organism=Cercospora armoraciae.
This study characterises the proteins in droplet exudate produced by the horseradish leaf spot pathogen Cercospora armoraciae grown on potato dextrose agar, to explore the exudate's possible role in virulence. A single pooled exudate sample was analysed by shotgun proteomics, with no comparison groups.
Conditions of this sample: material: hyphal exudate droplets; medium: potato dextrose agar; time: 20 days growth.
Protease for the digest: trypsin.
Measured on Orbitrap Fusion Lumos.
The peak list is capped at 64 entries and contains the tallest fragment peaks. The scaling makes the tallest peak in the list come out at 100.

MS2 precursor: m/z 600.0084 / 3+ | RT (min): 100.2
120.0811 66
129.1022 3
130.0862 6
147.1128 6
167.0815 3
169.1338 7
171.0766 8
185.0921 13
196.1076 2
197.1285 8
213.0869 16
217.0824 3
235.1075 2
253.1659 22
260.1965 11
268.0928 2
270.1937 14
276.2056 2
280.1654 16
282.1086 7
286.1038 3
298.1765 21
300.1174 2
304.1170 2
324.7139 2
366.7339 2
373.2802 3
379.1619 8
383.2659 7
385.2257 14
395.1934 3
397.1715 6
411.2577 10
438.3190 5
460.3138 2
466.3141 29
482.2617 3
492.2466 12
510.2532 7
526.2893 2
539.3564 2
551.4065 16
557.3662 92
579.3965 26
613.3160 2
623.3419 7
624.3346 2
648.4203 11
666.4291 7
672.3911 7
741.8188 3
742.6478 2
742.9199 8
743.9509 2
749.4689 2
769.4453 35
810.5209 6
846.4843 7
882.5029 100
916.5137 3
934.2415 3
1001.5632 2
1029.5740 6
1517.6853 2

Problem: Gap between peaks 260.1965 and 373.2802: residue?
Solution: Observed 113.0837, residue mass 113.0841, matched to leucine or isoleucine (L/I).

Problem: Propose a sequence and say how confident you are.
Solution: LRPVISTDFPDPSIIK (confidence 99%)

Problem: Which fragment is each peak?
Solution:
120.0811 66 F immonium
129.1022 3 y1-H2O
130.0862 6 y1-NH3
147.1128 6 y1
167.0815 3 PS-H2O internal
169.1338 7 PV-CO internal
171.0766 8 unknown
185.0921 13 PS internal
196.1076 2 unknown
197.1285 8 PV internal
213.0869 16 PD internal
217.0824 3 TD internal
235.1075 2 unknown
253.1659 22 b2-NH3
260.1965 11 y2
268.0928 2 unknown
270.1937 14 b2
276.2056 2 unknown
280.1654 16 PSI-H2O internal
282.1086 7 DPS-H2O internal
286.1038 3 unknown
298.1765 21 PSI internal
300.1174 2 DPS internal
304.1170 2 unknown
324.7139 2 b6-H2O++
366.7339 2 unknown
373.2802 3 y3
379.1619 8 unknown
383.2659 7 unknown
385.2257 14 y7++
395.1934 3 unknown
397.1715 6 PDPS internal
411.2577 10 PSII internal
438.3190 5 a4
460.3138 2 y4
466.3141 29 b4
482.2617 3 unknown
492.2466 12 unknown
510.2532 7 PDPSI internal
526.2893 2 unknown
539.3564 2 y5-H2O
551.4065 16 a5
557.3662 92 y5
579.3965 26 b5
613.3160 2 PVISTD internal
623.3419 7 PDPSII internal
624.3346 2 unknown
648.4203 11 b6-H2O
666.4291 7 b6
672.3911 7 y6
741.8188 3 unknown
742.6478 2 unknown
742.9199 8 unknown
743.9509 2 unknown
749.4689 2 b7-H2O
769.4453 35 y7
810.5209 6 unknown
846.4843 7 unknown
882.5029 100 b8
916.5137 3 y8
934.2415 3 unknown
1001.5632 2 unknown
1029.5740 6 b9
1517.6853 2 unknown

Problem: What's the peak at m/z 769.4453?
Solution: At m/z 769.4453 the ion is y7, which denotes the last 7 residues (PDPSIIK), charge 1+.

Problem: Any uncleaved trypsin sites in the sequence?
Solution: None were missed.

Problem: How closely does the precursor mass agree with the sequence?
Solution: theoretical_mz=600.0085; error=-0.1 ppm.